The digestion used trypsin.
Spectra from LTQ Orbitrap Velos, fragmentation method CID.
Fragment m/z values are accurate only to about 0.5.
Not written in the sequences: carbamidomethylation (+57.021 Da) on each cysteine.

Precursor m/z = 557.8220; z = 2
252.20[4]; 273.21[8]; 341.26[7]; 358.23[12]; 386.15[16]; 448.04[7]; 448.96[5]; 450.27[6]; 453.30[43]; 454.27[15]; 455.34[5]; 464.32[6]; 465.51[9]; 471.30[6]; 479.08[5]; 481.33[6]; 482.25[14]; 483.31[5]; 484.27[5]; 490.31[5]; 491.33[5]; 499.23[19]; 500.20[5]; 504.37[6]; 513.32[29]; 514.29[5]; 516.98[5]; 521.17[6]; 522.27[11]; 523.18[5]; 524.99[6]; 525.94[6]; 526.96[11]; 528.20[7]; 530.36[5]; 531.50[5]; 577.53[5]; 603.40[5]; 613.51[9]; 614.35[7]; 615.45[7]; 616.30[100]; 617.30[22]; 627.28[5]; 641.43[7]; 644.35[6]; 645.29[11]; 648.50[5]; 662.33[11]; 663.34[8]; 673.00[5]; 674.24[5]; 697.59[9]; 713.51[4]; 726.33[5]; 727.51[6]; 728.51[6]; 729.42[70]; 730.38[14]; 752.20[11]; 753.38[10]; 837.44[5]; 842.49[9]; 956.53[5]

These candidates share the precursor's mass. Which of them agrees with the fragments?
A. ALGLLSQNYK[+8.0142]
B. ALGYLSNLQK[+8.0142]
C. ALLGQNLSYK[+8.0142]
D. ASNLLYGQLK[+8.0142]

D: ASNLLYGQLK[+8.0142]. Match counts for b and y ions: 2 for A, 2 for B, 3 for C and 11 for D.

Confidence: 0.99
Assignments: b(3) = 273.21; a(4) = 358.23; b(4) = 386.15; y(4) = 453.30; y(4) 13C = 454.27; a(5) = 471.30; b(5)-18 = 481.33; b(5)-17 = 482.25; b(5)-17 13C = 483.31; b(5) = 499.23; b(5) 13C = 500.20; y(9)-18^2 = 513.32; y(9)^2 = 522.27; y(5) = 616.30; y(5) 13C = 617.30; b(6)-18 = 644.35; b(6)-17 = 645.29; b(6) = 662.33; y(6) = 729.42; y(6) 13C = 730.38; y(7) = 842.49; y(8) = 956.53